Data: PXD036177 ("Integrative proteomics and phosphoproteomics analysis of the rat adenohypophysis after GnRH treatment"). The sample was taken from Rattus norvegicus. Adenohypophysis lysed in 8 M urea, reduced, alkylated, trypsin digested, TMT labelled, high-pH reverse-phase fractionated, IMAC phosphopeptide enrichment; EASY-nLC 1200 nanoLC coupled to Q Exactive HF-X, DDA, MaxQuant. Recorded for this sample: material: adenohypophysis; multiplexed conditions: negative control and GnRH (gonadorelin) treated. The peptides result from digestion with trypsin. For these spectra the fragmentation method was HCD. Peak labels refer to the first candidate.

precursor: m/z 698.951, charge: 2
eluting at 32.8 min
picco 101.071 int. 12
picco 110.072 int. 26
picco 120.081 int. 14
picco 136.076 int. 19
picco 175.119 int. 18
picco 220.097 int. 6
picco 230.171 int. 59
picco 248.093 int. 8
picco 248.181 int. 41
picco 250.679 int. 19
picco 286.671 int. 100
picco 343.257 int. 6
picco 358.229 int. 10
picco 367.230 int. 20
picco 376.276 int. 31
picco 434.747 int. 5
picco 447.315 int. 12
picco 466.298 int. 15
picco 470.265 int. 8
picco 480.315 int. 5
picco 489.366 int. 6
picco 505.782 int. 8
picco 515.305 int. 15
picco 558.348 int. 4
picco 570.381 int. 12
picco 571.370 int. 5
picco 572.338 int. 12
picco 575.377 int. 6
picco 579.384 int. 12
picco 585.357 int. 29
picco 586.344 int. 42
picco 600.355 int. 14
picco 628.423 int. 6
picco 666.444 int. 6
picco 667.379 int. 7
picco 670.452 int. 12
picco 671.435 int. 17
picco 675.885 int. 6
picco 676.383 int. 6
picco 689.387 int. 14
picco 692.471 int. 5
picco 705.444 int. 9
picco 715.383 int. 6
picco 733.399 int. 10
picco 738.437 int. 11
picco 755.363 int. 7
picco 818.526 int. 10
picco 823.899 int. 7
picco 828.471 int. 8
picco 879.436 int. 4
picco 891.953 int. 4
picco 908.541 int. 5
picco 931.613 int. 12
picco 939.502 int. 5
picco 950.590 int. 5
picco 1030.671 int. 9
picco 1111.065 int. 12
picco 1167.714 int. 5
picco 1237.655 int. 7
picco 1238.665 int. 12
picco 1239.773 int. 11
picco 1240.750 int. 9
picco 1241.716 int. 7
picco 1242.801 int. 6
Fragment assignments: [(376.276, "y(1)+"), (489.366, "y(2)+"), (705.444, "y(4)+"), (818.526, "y(5)+"), (931.613, "y(6)+"), (1030.671, "y(7)+"), (367.230, "b(1)+"), (466.298, "b(2)+"), (579.384, "b(3)+"), (692.471, "b(4)+"), (908.541, "b(6)+"), (110.072, "immonium H"), (230.171, "intact tag")]
Peptide: (tmt)-HVILSEIK(tmt) 99%
Mods: a TMT 6/10/11-plex tag on the N-terminus and a TMT 6/10/11-plex tag on K8; Formula: C59[13C]8H115N13[15N]2O16; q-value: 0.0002; Measured neutral mass: 1395.887 Da